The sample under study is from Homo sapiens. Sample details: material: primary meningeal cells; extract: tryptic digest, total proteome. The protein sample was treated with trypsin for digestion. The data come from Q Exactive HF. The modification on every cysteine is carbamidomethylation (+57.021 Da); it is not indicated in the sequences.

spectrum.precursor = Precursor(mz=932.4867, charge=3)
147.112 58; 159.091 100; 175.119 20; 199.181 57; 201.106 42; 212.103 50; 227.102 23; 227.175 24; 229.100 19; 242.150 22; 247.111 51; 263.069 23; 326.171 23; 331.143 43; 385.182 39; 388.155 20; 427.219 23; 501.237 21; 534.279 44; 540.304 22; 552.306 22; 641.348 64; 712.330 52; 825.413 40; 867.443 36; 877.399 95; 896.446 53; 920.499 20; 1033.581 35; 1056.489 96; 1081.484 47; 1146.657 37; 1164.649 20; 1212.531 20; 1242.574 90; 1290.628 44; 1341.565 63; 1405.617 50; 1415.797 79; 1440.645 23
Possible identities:
* LIPVETLTPEIALYWCALCEYLK - strong
Modified residues: only the fixed ones | Monoisotopic mass: 2794.4325 Da | Explained intensity: 45% | Bond coverage: 9 of 22 | Protein match: Condensin complex subunit 3 (NCAPG, Q9BPX3) | Organism: Homo sapiens | Residues the ladder does not order: P3-L13, E20-L22
Peak identities:
147.112 58 = y1; 159.091 100 = imm(W); 175.119 20 = unassigned; 199.181 57 = a2; 201.106 42 = unassigned; 212.103 50 = unassigned; 227.102 23 = unassigned; 227.175 24 = b2; 229.100 19 = unassigned; 242.150 22 = unassigned; 247.111 51 = unassigned; 263.069 23 = unassigned; 326.171 23 = int PVE; 331.143 43 = unassigned; 385.182 39 = unassigned; 388.155 20 = unassigned; 427.219 23 = int PVET; 501.237 21 = unassigned; 534.279 44 = unassigned; 540.304 22 = int PVETL; 552.306 22 = y4; 641.348 64 = int PVETLT; 712.330 52 = y5; 825.413 40 = y6; 867.443 36 = unassigned; 877.399 95 = unassigned; 896.446 53 = y7; 920.499 20 = unassigned; 1033.581 35 = unassigned; 1056.489 96 = y8; 1081.484 47 = unassigned; 1146.657 37 = unassigned; 1164.649 20 = unassigned; 1212.531 20 = unassigned; 1242.574 90 = y9; 1290.628 44 = unassigned; 1341.565 63 = unassigned; 1405.617 50 = y10; 1415.797 79 = unassigned; 1440.645 23 = unassigned